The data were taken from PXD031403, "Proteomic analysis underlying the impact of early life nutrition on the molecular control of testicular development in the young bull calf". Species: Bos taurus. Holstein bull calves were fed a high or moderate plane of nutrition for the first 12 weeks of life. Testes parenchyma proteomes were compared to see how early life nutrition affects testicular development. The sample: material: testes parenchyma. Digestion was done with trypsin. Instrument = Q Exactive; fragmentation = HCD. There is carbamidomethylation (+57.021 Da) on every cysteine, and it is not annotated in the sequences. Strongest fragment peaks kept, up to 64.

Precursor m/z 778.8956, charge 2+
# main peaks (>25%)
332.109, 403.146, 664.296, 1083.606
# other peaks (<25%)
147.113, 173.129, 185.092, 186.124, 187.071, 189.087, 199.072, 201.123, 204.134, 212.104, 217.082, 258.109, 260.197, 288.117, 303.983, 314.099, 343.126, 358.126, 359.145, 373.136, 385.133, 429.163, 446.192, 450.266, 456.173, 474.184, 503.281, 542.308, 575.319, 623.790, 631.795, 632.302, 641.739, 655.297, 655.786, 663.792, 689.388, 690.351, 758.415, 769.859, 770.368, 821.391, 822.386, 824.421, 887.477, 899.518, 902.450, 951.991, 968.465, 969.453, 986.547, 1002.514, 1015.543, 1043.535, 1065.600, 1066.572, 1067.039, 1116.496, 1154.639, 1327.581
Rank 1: DTDAAPSPLSVQDLK [99%]
PTMs: none
Formula: C66H109N17O26
Theoretical neutral mass: 1555.7730 Da
Precursor mass error: +2.4 ppm
Share of listed intensity explained: 62%
Bond coverage: 10 of 14
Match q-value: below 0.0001
Source protein: SURP and G-patch domain-containing protein 1 (SUGP1, A4FV64)
Protein positions: 395-409
Measured neutral mass: 1555.777 Da
Residues the ladder does not order: D1-T2, P8-L9, S10-V11, Q12-D13
Peak identities: 147.113 = y1 | 173.129 = int. LS-CO | 185.092 = int. PS | 187.071 = int. DA | 189.087 = a2 | 199.072 = b2-H2O | 201.123 = int. LS | 217.082 = b2 | 258.109 = int. DAA | 260.197 = y2 | 288.117 = int. TDA | 314.099 = b3-H2O | 332.109 = b3 | 385.133 = b4-H2O | 403.146 = b4 | 446.192 = a5 | 450.266 = y8++ | 456.173 = b5-H2O | 474.184 = b5 | 503.281 = y4 | 542.308 = y10++ | 689.388 = y6 | 899.518 = y8 | 986.547 = y9 | 1065.600 = y10-H2O | 1066.572 = y10-NH3 | 1083.606 = y10 | 1154.639 = y11